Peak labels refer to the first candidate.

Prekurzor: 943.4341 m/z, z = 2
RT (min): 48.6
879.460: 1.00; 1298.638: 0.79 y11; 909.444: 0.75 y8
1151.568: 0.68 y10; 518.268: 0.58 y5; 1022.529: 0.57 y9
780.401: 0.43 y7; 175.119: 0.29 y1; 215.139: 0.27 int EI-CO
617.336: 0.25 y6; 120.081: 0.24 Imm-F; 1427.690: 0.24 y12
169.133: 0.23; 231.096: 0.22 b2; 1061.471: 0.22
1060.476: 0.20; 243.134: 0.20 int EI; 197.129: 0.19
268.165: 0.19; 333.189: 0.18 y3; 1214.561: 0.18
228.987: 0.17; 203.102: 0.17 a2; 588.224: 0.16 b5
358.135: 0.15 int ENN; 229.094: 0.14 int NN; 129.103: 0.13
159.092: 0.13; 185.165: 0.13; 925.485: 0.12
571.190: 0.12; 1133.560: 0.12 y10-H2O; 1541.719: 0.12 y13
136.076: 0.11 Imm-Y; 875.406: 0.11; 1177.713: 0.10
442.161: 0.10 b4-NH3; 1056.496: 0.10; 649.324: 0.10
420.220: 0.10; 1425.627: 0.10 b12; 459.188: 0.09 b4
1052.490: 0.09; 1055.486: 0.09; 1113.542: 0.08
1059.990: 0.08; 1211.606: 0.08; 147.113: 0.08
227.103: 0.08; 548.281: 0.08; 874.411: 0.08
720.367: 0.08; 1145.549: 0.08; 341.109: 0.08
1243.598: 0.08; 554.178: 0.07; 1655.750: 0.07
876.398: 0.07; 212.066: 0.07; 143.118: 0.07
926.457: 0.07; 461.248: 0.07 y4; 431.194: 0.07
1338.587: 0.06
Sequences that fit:
* TENNEFEIEYVGQGTR	99%
Elemental formula: C80H120N22O31
Calculated mass: 1884.8490 Da
Precursor error: +2.5 ppm
Matched intensity: 58%
Precursor neutral mass: 1884.854 Da

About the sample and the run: Experimental condition: organism: Metallosphaera javensis and Candidatus Micrarchaeota ARM-1; material: whole cells; treatment: co-culture with symbiont ARM-1. The digest was prepared with trypsin. Instrument and fragmentation method: Orbitrap Exploris 480, HCD.